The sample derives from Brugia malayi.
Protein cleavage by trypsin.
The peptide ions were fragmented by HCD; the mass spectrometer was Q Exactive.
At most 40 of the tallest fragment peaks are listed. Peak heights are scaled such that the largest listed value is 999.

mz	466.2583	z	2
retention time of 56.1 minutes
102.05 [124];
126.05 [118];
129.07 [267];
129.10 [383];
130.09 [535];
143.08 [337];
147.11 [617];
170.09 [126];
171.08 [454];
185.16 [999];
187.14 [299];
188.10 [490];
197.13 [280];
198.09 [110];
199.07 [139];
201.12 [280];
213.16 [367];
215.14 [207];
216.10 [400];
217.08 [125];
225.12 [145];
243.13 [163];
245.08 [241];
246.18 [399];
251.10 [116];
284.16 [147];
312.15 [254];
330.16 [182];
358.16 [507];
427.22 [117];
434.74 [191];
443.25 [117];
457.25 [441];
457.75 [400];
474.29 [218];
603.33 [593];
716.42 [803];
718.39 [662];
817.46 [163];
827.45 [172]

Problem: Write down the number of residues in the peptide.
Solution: Residue count: 8.

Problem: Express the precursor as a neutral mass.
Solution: 930.502 Da; that is (m/z − 1.00728) times 2.

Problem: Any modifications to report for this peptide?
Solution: No.

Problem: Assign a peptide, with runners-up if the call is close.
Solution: NTLEDIVK (0.99)

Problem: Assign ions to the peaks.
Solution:
102.05: imm E
129.10: y1-H2O
130.09: y1-NH3
147.11: y1
185.16: IV-CO internal
187.14: TL-CO internal
188.10: a2
197.13: TL-H2O internal
198.09: b2-H2O
199.07: b2-NH3
213.16: IV internal
215.14: TL internal
216.10: b2
217.08: ED-CO internal
225.12: LE-H2O internal
243.13: LE internal
245.08: ED internal
246.18: y2
312.15: b3-NH3
358.16: LED internal
457.25: parent-H2O 2+
457.75: parent-NH3 2+
474.29: y4
603.33: y5
716.42: y6
817.46: y7

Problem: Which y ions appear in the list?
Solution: y1, y2, y4, y5, y6 and y7.

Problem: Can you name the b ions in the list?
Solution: b2.